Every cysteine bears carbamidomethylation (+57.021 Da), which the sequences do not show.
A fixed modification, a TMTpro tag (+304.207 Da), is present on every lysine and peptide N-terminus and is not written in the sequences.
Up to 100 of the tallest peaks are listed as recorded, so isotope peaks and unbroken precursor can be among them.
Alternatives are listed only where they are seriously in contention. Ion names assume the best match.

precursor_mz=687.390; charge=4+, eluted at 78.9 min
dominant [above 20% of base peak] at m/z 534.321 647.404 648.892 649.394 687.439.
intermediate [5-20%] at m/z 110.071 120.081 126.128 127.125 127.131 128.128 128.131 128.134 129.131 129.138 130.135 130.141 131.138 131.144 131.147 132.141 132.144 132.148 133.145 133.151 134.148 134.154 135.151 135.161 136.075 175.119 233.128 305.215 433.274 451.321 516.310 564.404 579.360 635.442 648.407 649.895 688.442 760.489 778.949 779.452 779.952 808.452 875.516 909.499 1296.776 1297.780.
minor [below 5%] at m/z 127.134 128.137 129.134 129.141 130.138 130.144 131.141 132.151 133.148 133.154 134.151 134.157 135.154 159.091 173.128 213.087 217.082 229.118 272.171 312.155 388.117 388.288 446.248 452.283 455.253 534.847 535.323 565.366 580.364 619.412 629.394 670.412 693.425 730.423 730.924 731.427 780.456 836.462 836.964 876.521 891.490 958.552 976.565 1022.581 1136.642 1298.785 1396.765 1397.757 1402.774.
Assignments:
  175.119 y1
  272.171 y2
  579.360 y5
  534.847 y7^2
  1296.776 y9
  648.892 y9^2
  730.423 y10^2
  778.949 y11^2
  836.462 y12^2
  433.274 b1
  534.321 b2
  647.404 b3
  760.489 b4
  875.516 b5
  976.565 b6
  516.310 b2-H2O
  629.394 b3-H2O
  958.552 b6-H2O
  619.412 a3
  312.155 internal VDP
  136.075 imm(Y)
  305.215 tag ion
  126.128 reporter ion
  127.125 reporter ion
  127.131 reporter ion
  127.134 reporter ion
  128.128 reporter ion
  128.131 reporter ion
  128.134 reporter ion
  128.137 reporter ion
  129.131 reporter ion
  129.134 reporter ion
  129.138 reporter ion
  129.141 reporter ion
  130.135 reporter ion
  130.138 reporter ion
  130.141 reporter ion
  130.144 reporter ion
  131.138 reporter ion
  131.141 reporter ion
  131.144 reporter ion
  131.147 reporter ion
  132.141 reporter ion
  132.144 reporter ion
  132.148 reporter ion
  132.151 reporter ion
  133.145 reporter ion
  133.148 reporter ion
  133.151 reporter ion
  133.154 reporter ion
  134.148 reporter ion
  134.151 reporter ion
  134.154 reporter ion
  134.157 reporter ion
  135.151 reporter ion
  135.154 reporter ion
  135.161 reporter ion
  535.323 b2 13C
  580.364 y5 13C
  648.407 b3 13C
  649.394 y9^2 13C
  649.895 y9^2 13C2
  730.924 y10^2 13C
  731.427 y10^2 13C2
  779.452 y11^2 13C
  779.952 y11^2 13C2
  780.456 y11^2 13C3
  836.964 y12^2 13C
  876.521 b5 13C
  1297.780 y9 13C
  1298.785 y9 13C2
Putative IDs:
* QTIIDTVDPYPMGKPPLPR 0.99
Modified residues: only the fixed ones; Theoretical neutral mass: 2745.5385 Da; Backbone bonds with an ion: 14 of 18; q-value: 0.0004; Source protein: Isoform 2 of Rap guanine nucleotide exchange factor 2 (RAPGEF2, Q9Y4G8-2); Residues: 153-171; Protein's organism: Homo sapiens; Neutral mass: 2745.531 Da; Residues whose order the peaks leave open: P11-M12, G13-K14, P15-L17

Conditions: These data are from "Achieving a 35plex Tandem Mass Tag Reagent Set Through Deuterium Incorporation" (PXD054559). The sample analysed here came from Homo sapiens. Recorded for this sample: material: cells. Protease used: trypsin. The experiment used HCD for fragmentation.